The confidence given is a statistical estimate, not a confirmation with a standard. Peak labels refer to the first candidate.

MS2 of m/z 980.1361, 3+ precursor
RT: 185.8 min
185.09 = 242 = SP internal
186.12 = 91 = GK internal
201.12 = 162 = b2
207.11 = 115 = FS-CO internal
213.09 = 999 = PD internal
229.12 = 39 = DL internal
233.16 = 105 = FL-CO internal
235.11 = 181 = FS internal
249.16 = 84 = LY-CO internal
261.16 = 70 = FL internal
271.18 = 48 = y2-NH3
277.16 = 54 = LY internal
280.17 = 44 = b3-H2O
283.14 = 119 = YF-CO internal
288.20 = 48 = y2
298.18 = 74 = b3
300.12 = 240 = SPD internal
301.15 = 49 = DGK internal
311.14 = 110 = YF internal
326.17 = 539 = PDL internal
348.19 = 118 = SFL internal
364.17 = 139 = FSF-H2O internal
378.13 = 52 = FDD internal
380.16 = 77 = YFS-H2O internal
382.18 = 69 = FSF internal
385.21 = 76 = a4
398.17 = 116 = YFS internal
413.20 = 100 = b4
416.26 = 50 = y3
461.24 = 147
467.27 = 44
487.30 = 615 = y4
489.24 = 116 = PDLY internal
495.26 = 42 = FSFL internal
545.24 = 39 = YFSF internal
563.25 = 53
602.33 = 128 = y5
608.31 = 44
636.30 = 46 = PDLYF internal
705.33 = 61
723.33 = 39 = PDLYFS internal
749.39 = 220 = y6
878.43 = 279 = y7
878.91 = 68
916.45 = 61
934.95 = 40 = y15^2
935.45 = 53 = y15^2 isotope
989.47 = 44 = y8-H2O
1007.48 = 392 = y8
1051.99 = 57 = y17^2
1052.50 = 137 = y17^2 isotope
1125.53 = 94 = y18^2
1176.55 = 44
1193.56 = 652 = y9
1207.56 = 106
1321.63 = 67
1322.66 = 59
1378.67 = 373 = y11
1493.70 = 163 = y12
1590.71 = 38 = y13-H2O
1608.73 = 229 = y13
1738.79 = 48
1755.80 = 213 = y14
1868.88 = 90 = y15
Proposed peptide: ISPDLYFSFLFDDGKWEEFDAQLR - confident, 99%
PTMs: none; Calculated mass: 2937.3861 Da; Backbone bonds with an ion: 18 of 23; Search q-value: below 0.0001; Neutral mass: 2937.386 Da

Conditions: The material is from Chlorobaculum tepidum TLS. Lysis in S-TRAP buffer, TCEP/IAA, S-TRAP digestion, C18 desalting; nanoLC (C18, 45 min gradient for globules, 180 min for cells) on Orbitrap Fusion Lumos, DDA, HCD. Experimental condition: material: whole cell lysate; time: 40 hours post incubation. Peptides were generated by digestion with trypsin. The technique used to fragment the peptides was HCD.